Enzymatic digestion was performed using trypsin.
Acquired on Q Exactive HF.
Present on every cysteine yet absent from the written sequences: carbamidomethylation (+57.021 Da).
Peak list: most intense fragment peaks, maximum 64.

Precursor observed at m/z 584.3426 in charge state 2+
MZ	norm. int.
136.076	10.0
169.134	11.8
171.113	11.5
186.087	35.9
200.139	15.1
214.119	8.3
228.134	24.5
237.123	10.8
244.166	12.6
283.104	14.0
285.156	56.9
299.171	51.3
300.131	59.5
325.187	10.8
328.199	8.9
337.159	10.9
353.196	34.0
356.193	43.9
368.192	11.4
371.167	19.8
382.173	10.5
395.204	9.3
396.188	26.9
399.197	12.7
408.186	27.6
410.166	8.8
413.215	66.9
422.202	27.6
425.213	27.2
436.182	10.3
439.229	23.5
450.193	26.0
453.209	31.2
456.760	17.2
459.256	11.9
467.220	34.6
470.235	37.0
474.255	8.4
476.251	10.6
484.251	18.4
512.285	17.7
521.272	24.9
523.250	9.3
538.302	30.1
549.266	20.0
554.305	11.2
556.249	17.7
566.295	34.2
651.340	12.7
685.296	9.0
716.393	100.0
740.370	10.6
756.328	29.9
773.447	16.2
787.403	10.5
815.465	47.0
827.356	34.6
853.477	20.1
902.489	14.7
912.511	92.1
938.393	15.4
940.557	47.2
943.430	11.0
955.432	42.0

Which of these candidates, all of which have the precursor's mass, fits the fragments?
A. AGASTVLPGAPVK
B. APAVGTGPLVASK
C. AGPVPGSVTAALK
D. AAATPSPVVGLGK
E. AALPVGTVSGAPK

AALPVGTVSGAPK, choice E. Matching b and y ions: 0 for A, 1 for B, 2 for C, 1 for D and 7 for E.

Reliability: 99%
Marked peaks: 244.17: y2+ | 459.26: y5+ | 716.39: y8+ | 815.47: y9+ | 912.51: y10+ | 456.76: y10++ | 853.48: b10+